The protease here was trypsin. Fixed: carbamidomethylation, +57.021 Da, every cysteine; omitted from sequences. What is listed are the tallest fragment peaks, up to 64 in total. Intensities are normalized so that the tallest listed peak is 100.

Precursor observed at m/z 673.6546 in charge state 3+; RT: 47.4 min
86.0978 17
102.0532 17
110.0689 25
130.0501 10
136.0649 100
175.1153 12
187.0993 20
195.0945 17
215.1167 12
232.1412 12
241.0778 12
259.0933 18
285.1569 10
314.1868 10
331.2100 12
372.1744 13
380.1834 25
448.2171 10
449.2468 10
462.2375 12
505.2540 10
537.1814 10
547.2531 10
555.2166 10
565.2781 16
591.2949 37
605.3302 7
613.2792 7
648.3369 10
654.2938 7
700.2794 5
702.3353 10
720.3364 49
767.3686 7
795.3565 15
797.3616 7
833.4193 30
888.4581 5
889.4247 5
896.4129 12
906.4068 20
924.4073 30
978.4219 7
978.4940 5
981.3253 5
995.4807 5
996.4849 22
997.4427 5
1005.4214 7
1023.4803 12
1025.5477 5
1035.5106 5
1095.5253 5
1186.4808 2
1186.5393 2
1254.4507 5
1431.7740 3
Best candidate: ELHGQTEEVYLEEMVGR
Certainty: 99%
Elemental formula: C86H135N23O31S; Monoisotopic mass: 2017.9415 Da; Share of listed intensity explained: 56%; Bonds covered: 10 of 16; Measured neutral mass: 2017.942 Da
Peak assignments: {"y1": 175.1153, "y2": 232.1412, "y3": 331.2100, "y5": 591.2949, "y6": 720.3364, "y7": 833.4193, "y8": 996.4849, "b5": 565.2781, "b7": 795.3565, "b8": 924.4073, "b9": 1023.4803, "b10": 1186.5393, "y2-NH3": 215.1167, "y3-NH3": 314.1868, "y6-H2O": 702.3353, "y8-H2O": 978.4940, "b5-H2O": 547.2531, "b8-H2O": 906.4068, "a1": 102.0532, "a7": 767.3686, "a8": 896.4129, "a9": 995.4807, "internal EE-H2O": 241.0778, "internal EE": 259.0933, "internal LEE": 372.1744, "L/I immonium": 86.0978, "H immonium": 110.0689}